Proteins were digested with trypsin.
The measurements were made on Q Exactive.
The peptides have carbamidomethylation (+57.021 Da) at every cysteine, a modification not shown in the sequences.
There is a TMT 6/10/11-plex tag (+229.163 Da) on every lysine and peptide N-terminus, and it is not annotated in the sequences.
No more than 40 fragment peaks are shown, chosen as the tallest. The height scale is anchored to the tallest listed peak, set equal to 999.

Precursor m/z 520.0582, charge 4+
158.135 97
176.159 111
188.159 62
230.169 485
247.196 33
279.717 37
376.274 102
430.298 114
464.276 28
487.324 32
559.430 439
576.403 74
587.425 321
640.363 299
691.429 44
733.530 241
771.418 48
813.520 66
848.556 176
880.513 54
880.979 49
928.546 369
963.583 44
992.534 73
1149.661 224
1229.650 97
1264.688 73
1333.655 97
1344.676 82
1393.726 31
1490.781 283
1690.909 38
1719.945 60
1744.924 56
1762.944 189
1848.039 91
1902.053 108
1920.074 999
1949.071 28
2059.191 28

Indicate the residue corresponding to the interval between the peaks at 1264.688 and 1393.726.
The match is glutamate (E): gap 129.038, residue mass 129.043.

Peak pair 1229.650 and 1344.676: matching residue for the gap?
The distance between the peaks is 115.026, which fits the residue mass of aspartate (D), 115.027.

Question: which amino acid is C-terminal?
K = lysine.

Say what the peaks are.
  376.274 y1
  733.530 y2
  848.556 y3
  963.583 y4
  1149.661 y5
  1264.688 y6
  1393.726 y7
  1490.781 y8
  587.425 b1
  813.520 b3
  928.546 b4
  1229.650 b6
  1344.676 b7
  559.430 a1
  230.169 intact tag

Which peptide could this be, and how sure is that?
KPEDWDDKK (near certain, 99%)